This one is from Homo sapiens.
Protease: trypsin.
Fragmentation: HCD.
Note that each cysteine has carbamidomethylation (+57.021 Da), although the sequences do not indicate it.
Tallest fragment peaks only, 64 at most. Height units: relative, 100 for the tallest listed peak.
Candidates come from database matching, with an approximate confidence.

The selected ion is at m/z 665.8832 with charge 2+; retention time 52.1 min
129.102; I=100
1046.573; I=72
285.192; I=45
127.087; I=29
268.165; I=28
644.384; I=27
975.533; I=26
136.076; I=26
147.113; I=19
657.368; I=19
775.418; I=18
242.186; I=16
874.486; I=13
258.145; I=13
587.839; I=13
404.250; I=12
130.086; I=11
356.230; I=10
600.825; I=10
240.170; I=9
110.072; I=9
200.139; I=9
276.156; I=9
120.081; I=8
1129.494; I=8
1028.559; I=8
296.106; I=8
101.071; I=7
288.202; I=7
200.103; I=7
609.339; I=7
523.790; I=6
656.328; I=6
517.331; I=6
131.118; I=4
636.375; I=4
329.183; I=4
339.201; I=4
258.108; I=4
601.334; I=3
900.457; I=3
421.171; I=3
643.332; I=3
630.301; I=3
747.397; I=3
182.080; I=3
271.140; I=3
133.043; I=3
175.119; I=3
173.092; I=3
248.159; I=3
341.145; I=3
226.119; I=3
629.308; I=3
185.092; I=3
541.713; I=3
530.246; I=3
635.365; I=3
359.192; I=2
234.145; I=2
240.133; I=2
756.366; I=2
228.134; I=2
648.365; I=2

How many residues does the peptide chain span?
Residue count: 11.

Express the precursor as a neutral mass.
1329.752 Da; that is (m/z − 1.00728) times 2.

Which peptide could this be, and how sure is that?
[+43.0058]-IKATVEELKEK
Probability: 0.98
Competing matches: n/a

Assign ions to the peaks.
y1 (147.11), y2 (276.16), y3 (404.25), y4 (517.33), y6 (775.42), y7 (874.49), y8 (975.53), y9 (1046.57), y9^2 (523.79), y10^2 (587.84), b2 (285.19), b3 (356.23), y1-NH3 (130.09), y2-H2O (258.15), y9-H2O (1028.56), b2-NH3 (268.17), b3-NH3 (339.20), a1 (129.10), precursor-NH3^2 (657.37), AT internal (173.09), KA internal (200.14), LK internal (242.19)